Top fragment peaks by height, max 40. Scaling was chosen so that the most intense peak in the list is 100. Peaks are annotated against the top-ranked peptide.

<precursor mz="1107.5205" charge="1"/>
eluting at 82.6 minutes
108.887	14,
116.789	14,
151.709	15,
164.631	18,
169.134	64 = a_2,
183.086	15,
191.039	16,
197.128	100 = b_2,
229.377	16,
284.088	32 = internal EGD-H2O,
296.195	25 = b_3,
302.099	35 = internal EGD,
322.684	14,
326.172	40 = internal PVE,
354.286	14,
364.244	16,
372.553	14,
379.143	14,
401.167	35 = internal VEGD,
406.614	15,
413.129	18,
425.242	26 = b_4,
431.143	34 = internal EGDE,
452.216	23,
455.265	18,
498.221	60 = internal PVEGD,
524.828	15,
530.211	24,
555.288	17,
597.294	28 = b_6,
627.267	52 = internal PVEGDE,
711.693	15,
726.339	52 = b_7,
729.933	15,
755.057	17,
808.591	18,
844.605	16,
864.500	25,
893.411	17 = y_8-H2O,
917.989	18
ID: VPVEGDEVTY (98%)
Precursor mass error: +0.0 ppm; Bonds covered: 5 of 9; Order not fixed by the main ion series: V1-P2, G5-D6, V8-Y10

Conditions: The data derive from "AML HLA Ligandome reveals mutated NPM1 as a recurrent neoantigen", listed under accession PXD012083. Sample origin: Homo sapiens. Experimental condition: material: peripheral blood mononuclear cells; clinical group: acute myeloid leukemia; extract: HLA-bound peptides (immunoprecipitation). Digestion protocol: none (no protease). The technique used to fragment the peptides was HCD.